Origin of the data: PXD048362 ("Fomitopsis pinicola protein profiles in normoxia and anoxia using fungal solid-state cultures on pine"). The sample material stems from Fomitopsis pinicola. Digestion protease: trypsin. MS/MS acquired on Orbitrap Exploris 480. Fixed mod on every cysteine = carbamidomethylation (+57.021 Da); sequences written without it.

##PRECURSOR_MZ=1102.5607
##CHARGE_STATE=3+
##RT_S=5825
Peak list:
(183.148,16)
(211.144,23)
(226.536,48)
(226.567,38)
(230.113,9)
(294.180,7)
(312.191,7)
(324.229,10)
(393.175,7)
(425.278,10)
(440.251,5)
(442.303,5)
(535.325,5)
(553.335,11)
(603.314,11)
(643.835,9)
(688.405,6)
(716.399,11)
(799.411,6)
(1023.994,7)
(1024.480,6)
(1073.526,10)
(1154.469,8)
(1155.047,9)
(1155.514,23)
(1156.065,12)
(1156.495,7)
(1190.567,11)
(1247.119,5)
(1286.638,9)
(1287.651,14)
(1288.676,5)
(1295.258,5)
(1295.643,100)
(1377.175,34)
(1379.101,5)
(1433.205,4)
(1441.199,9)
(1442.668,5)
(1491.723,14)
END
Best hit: LPITQYPLAYVNEVAMTDMSLRPSATNPGR
Estimated probability: 90%
Modified residues: none | Mass error: +0.6 ppm | Matched intensity: 65% | Source protein: xylan 1,4-beta-xylosidase (FOMPIDRAFT_85022, S8E7L3) | Residues: 566-595 | Precursor neutral mass: 3304.660 Da | Residues whose order the peaks leave open: L1-P2, N12-D18, M19-R22, P23-R30
Peak annotations: 183.148 is a2 | 211.144 is b2 | 230.113 is int(TQ) | 294.180 is int(PIT-H2O) | 312.191 is int(PIT) | 324.229 is b3 | 393.175 is int(TQY) | 425.278 is b4 | 440.251 is int(PITQ) | 535.325 is b5-H2O | 553.335 is b5 | 603.314 is int(PITQY) | 643.835 is y12++ | 688.405 is a6 | 716.399 is b6 | 799.411 is y8 | 1023.994 is y19++ | 1073.526 is y20++ | 1155.047 is y21++ | 1190.567 is y22++ | 1247.119 is y23++ | 1295.643 is y24++ | 1377.175 is y25++ | 1441.199 is y26++ | 1491.723 is y27++